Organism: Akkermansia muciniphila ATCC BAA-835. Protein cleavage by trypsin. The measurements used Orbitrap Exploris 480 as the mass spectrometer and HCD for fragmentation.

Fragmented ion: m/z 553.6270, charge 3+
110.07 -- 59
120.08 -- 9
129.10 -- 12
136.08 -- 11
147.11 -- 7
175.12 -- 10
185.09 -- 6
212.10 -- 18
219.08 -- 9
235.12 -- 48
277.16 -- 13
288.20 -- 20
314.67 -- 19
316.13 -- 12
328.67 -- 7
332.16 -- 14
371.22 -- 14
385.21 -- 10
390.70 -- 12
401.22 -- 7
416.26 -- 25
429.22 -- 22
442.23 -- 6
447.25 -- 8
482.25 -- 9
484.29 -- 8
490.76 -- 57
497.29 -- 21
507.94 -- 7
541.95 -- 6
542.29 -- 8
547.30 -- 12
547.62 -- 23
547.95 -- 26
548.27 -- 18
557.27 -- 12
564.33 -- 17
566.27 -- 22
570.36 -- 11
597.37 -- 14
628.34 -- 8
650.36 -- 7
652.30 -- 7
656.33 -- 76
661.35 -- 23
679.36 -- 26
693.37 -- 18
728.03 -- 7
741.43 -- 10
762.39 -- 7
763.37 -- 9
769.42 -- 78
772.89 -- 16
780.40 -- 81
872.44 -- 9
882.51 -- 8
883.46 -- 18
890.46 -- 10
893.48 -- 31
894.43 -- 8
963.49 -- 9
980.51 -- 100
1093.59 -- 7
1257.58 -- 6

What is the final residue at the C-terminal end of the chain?
Arginine, R.

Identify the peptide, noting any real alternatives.
HPSMLIPNLCHGLAR [0.99]

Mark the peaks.
175.12 y_1
416.26 y_4
277.16 y_5 2+
656.33 y_6
328.67 y_6 2+
769.42 y_7
385.21 y_7 2+
883.46 y_8
442.23 y_8 2+
980.51 y_9
490.76 y_9 2+
1093.59 y_10
547.30 y_10 2+
507.94 y_14 3+
235.12 b_2
566.27 b_5
679.36 b_6
890.46 b_8
963.49 y_9-NH3
482.25 y_9-NH3 2+
548.27 b_5-H2O
661.35 b_6-H2O
872.44 b_8-H2O
547.62 p-H2O 3+
547.95 p-NH3 3+
185.09 internal-PS
212.10 internal-PN
219.08 internal-SM
316.13 internal-PSM
332.16 internal-SML
429.22 internal-PSML
110.07 imm. H